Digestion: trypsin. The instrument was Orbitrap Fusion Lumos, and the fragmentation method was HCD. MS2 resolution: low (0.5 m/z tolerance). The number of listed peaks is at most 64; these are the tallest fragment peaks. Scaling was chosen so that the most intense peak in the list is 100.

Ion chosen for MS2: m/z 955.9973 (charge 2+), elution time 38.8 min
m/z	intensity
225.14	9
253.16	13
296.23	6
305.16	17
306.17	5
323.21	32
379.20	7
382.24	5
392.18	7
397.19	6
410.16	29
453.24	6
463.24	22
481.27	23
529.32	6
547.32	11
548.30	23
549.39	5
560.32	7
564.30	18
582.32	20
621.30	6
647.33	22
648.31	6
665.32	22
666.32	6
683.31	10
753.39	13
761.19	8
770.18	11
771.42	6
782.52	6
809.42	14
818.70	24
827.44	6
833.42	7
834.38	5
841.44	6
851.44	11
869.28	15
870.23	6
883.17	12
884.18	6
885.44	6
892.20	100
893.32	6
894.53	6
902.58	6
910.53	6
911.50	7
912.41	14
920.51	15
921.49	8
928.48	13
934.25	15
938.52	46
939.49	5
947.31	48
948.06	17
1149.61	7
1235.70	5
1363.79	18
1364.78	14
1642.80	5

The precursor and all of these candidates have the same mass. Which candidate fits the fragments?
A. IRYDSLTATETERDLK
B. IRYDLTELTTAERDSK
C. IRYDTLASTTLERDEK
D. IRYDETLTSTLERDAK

Candidate C. The counts of b and y ions that match are 6 for A, 4 for B, 11 for C and 4 for D.

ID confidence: 99%
Fragment annotation:
* 253.16 = b2-NH3+
* 529.32 = y4-H2O+
* 547.32 = y4+
* 548.30 = b4+
* 549.39 = b4+ isotope
* 621.30 = a5+
* 818.70 = b14++
* 833.42 = b7+
* 883.17 = b15++
* 902.58 = b8-H2O+
* 920.51 = b8+
* 921.49 = b8+ isotope
* 947.31 = parent-H2O++
* 1149.61 = y10+
* 1235.70 = b11+
* 1363.79 = y12+